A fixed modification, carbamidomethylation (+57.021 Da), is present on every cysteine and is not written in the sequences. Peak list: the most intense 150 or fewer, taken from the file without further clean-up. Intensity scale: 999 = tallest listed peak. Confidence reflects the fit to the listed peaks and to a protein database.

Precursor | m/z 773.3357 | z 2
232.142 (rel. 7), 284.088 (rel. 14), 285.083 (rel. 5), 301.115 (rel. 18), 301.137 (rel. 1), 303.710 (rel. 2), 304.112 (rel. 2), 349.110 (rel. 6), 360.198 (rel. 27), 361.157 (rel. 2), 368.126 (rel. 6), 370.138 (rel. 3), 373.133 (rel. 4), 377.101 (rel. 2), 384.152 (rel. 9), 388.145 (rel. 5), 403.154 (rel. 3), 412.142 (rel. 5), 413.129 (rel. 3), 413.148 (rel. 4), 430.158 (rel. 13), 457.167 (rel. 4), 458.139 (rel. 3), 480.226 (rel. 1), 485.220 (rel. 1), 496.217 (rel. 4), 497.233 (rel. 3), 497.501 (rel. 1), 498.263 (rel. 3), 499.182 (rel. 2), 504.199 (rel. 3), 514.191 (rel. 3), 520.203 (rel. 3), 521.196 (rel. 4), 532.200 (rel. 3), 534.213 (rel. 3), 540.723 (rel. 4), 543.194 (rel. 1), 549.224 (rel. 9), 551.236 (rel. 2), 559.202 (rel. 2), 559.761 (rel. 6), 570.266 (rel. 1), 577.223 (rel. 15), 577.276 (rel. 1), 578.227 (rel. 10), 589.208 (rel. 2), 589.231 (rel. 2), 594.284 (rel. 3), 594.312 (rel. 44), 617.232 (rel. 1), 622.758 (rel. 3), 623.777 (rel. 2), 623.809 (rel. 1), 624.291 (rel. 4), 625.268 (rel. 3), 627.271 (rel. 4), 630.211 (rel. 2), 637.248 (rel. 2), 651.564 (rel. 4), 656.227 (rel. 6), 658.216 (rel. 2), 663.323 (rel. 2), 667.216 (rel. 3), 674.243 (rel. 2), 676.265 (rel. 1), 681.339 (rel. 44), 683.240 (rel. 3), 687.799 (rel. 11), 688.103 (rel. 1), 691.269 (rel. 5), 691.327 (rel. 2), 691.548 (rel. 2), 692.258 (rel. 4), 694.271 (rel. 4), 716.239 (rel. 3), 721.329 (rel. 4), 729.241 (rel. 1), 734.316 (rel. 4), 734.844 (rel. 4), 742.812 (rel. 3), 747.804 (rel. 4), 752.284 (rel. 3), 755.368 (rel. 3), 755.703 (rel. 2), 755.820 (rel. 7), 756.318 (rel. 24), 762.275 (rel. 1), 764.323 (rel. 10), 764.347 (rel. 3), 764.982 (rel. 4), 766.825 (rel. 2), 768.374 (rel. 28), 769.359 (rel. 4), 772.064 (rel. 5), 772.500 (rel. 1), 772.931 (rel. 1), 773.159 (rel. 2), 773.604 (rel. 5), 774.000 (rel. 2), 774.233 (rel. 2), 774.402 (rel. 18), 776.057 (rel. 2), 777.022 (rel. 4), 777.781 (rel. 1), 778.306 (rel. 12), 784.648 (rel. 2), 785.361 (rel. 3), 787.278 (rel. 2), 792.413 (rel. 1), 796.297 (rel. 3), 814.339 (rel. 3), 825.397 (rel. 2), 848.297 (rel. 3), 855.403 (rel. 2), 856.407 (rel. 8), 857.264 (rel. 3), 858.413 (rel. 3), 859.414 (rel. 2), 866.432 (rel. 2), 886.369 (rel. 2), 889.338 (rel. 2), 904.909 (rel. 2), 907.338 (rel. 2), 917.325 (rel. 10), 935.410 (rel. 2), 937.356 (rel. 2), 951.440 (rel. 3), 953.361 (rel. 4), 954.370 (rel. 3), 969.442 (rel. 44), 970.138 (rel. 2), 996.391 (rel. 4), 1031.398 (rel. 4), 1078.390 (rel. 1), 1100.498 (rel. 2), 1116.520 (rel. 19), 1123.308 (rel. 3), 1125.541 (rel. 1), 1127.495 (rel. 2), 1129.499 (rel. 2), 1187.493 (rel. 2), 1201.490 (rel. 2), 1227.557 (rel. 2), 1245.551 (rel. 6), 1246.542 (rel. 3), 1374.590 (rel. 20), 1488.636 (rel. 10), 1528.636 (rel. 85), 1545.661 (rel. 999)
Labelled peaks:
232.142: y2+
360.198: y4+
594.312: y6+
681.339: y7+
768.374: y8+
855.403: y9+
969.442: y10+
485.220: y10++
1116.520: y11+
1245.551: y12+
1374.590: y13+
687.799: y13++
1488.636: y14+
301.115: b3+
430.158: b4+
577.223: b5+
691.269: b6+
778.306: b7+
480.226: y5-NH3+
577.276: y6-NH3+
663.323: y7-H2O+
951.440: y10-H2O+
1227.557: y12-H2O+
284.088: b3-NH3+
412.142: b4-H2O+
413.129: b4-NH3+
674.243: b6-NH3+
848.297: b8-NH3+
1031.398: b10-H2O+
764.323: prec-H2O++
1545.661: prec+
373.133: NEE internal
520.203: NEEF internal
578.227: b5+ M+1
Peptide: GNEEFNSSSPHGAGR (almost certain, 99%)
Theoretical neutral mass: 1544.6604 Da; Precursor mass error: -2.3 ppm; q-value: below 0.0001; Protein: 3'-phosphate/5'-hydroxy nucleic acid ligase (Amuc_0909, B2UQK6); Location: 287-301; Precursor neutral mass: 1544.657 Da

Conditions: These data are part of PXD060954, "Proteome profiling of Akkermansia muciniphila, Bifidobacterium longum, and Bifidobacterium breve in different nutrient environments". This sample is of Akkermansia muciniphila ATCC BAA-835 origin. Conditions of this sample: strain: ATCC BAA-835; treatment: monoculture; medium: BHI base medium; material: cell pellet; time: 24 h. The digest was prepared with trypsin. Analysis was carried out on timsTOF Pro.